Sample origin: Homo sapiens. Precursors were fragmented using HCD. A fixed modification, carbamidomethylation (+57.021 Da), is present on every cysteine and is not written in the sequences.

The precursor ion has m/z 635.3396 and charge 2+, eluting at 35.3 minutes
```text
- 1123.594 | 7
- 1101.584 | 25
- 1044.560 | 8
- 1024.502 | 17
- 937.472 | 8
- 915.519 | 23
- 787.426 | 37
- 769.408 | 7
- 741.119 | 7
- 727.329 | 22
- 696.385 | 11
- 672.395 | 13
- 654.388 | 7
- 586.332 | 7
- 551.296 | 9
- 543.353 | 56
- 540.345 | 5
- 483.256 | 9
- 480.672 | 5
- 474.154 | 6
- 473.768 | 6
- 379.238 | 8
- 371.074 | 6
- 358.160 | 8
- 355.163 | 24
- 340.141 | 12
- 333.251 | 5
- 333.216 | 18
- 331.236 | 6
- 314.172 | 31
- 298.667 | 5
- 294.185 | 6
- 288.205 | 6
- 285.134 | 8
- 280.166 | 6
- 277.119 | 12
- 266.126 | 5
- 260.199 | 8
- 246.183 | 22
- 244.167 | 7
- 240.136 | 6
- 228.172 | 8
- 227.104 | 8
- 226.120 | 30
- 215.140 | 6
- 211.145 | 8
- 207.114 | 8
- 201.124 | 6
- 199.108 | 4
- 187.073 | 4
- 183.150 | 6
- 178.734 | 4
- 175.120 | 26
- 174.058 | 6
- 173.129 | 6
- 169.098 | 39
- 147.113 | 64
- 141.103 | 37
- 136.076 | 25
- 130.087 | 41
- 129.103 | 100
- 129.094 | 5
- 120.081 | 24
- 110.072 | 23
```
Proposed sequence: PAGEKDEPLSVK
Assignment confidence: almost certain, 99%
Also possible: nothing close
PTMs: none | Elemental formula: C55H92N14O20 | Theoretical neutral mass: 1268.6612 Da | Backbone bonds with an ion: 9 of 11 | From protein: Phospholipase B1, membrane-associated (PLB1, Q6P1J6) | Protein positions: 315-326 | Neutral mass: 1268.665 Da
Peak assignments:
```text
- 1123.594 | 7 (n/a)
- 1101.584 | 25 (y10)
- 1044.560 | 8 (y9)
- 1024.502 | 17 (b10)
- 937.472 | 8 (b9)
- 915.519 | 23 (y8)
- 787.426 | 37 (y7)
- 769.408 | 7 (y7-18)
- 741.119 | 7 (n/a)
- 727.329 | 22 (b7)
- 696.385 | 11 (n/a)
- 672.395 | 13 (y6)
- 654.388 | 7 (y6-18)
- 586.332 | 7 (n/a)
- 551.296 | 9 (y10(2+))
- 543.353 | 56 (y5)
- 540.345 | 5 (n/a)
- 483.256 | 9 (b5)
- 480.672 | 5 (n/a)
- 474.154 | 6 (n/a)
- 473.768 | 6 (n/a)
- 379.238 | 8 (n/a)
- 371.074 | 6 (n/a)
- 358.160 | 8 (n/a)
- 355.163 | 24 (b4)
- 340.141 | 12 (n/a)
- 333.251 | 5 (n/a)
- 333.216 | 18 (y3)
- 331.236 | 6 (n/a)
- 314.172 | 31 (n/a)
- 298.667 | 5 (n/a)
- 294.185 | 6 (n/a)
- 288.205 | 6 (n/a)
- 285.134 | 8 (n/a)
- 280.166 | 6 (n/a)
- 277.119 | 12 (n/a)
- 266.126 | 5 (n/a)
- 260.199 | 8 (n/a)
- 246.183 | 22 (y2)
- 244.167 | 7 (n/a)
- 240.136 | 6 (n/a)
- 228.172 | 8 (y2-18)
- 227.104 | 8 (int EP)
- 226.120 | 30 (b3)
- 215.140 | 6 (n/a)
- 211.145 | 8 (int PL)
- 207.114 | 8 (n/a)
- 201.124 | 6 (int LS)
- 199.108 | 4 (int EP-28)
- 187.073 | 4 (int GE)
- 183.150 | 6 (int PL-28)
- 178.734 | 4 (n/a)
- 175.120 | 26 (n/a)
- 174.058 | 6 (n/a)
- 173.129 | 6 (int LS-28)
- 169.098 | 39 (b2)
- 147.113 | 64 (y1)
- 141.103 | 37 (a2)
- 136.076 | 25 (n/a)
- 130.087 | 41 (y1-17)
- 129.103 | 100 (y1-18)
- 129.094 | 5 (n/a)
- 120.081 | 24 (n/a)
- 110.072 | 23 (n/a)
```